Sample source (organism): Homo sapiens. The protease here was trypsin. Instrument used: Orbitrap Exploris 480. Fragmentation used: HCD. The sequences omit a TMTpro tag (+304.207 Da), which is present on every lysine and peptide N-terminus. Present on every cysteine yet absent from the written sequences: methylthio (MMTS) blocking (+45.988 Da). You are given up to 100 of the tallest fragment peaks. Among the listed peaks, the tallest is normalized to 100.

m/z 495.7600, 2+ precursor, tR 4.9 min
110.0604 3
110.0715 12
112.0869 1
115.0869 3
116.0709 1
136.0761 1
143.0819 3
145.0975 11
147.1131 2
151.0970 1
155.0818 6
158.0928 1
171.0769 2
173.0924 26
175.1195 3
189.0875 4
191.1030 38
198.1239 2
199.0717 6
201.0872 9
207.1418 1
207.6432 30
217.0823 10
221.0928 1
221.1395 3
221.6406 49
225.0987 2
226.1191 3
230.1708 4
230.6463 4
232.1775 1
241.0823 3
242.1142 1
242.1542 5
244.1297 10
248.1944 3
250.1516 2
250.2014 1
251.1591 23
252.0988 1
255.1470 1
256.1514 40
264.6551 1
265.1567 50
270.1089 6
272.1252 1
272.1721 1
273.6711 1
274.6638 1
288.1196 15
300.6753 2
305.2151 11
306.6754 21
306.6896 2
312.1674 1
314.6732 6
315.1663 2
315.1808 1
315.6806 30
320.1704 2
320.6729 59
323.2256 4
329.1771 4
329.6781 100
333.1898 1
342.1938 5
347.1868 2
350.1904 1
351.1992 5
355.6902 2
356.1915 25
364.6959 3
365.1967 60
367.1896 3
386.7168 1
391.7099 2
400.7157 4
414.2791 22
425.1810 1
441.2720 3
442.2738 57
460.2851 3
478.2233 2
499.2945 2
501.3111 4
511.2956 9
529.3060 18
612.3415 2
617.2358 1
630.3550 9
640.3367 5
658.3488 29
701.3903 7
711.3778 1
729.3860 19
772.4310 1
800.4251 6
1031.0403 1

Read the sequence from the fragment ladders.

The precursor, m/z 495.7600 with charge state 2+, has neutral mass 989.505 Da.

b series, N-terminal residue first, counted from a proton (1.007):
b1 442.2738: +441.2665 = H with the terminal +304.21
b2 529.3060: +87.0322 = S
b3 658.3488: +129.0428 = E
b4 729.3860: +71.0372 = A
b5 800.4251: +71.0391 = A
Gap between the last b ion and the whole peptide (MH+, less water): 172.08 = maybe A + T; order not shown

Putting the steps together: HSEAA<gap 172.08>. This is not a full sequence.

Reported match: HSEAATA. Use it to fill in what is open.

172.08 Da is TA, whose residues add up to 172.085.
Total: 989.510 Da calculated, 989.505 Da from the precursor.

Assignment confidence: fairly high
Matched peaks: 110.0715 imm H | 173.0924 y(2)-18 | 191.1030 y(2) | 244.1297 y(3)-18 | 270.1089 internal-SEA-18 | 272.1252 internal-EAA | 288.1196 internal-SEA | 305.2151 whole tag | 315.1663 y(4)-18 | 356.1915 b(4)-18^2+ | 365.1967 b(4)^2+ | 391.7099 b(5)-18^2+ | 400.7157 b(5)^2+ | 414.2791 a(1) | 442.2738 b(1) | 501.3111 a(2) | 511.2956 b(2)-18 | 529.3060 b(2) | 630.3550 a(3) | 640.3367 b(3)-18 | 658.3488 b(3) | 701.3903 a(4) | 711.3778 b(4)-18 | 729.3860 b(4) | 772.4310 a(5) | 800.4251 b(5)